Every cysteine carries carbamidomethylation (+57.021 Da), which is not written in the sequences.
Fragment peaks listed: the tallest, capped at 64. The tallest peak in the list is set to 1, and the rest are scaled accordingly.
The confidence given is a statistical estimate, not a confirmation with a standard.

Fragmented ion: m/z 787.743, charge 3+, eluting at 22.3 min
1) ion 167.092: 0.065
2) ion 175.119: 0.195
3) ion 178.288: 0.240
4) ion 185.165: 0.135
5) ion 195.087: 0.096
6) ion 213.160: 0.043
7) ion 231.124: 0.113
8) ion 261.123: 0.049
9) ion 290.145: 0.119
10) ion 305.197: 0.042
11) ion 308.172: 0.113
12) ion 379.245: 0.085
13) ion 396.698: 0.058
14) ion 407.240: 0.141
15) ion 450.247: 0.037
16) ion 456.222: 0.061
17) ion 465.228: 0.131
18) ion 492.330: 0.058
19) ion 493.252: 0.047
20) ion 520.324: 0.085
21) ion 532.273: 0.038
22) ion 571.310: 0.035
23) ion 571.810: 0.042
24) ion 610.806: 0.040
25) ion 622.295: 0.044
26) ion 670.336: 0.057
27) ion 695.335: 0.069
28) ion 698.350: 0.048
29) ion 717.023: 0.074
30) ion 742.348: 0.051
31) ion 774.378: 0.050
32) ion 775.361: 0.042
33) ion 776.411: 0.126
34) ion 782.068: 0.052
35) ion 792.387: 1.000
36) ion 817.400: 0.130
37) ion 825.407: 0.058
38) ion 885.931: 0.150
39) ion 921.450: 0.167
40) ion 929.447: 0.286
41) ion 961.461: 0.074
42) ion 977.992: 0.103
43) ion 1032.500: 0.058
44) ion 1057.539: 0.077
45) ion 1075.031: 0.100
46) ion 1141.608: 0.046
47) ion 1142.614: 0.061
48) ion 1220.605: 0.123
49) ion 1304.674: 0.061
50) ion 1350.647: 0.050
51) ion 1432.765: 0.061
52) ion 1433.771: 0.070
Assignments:
175.119: y1
290.145: y2
532.273: y4
695.335: y5
792.387: y6
396.698: y6^2+
929.447: y7
465.228: y7^2+
1057.539: y8
1220.605: y9
610.806: y9^2+
817.400: y13^2+
885.931: y14^2+
921.450: y15^2+
977.992: y16^2+
1075.031: y18^2+
717.023: y18^3+
213.160: b2
407.240: b4
520.324: b5
450.247: b9^2+
1141.608: b11
571.310: b11^2+
1304.674: b12
1432.765: b13
774.378: y6-H2O
775.361: y6-NH3
456.222: y7-H2O^2+
776.411: b14-H2O^2+
185.165: a2
379.245: a4
492.330: a5
782.068: prec-NH3^3+
167.092: GH-CO internal
195.087: GH internal
261.123: PY internal
308.172: IGH internal
571.810: b11^2+ M+1
1142.614: b11 M+1
1433.771: b13 M+1
Peptide matches: {"VIGHLAHGNLEYKHPYLEDR": 0.99}
Explained intensity: 84%
Bonds covered: 14 of 19
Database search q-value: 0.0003
Source protein: ATP synthase gamma chain (atpG, P0ABA8)
Location: 52-71
Stretches of unproven order: V1-I2, G3-H4, G8-N9, L10-E11, L17-E18

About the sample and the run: Sample organism: Escherichia coli. Sample details: run type: fraction series; strain: K12; material: affinity pull-down eluate from cell lysate; genotype: SPA-tagged nusG; treatment: anti-FLAG pull-down, bait NusG; extract: sulfo-SDA crosslinked tryptic peptides, peptide size exclusion fraction; fraction: SEC fraction 08. Digestion protease: trypsin. Analysis was carried out on Orbitrap Fusion Lumos.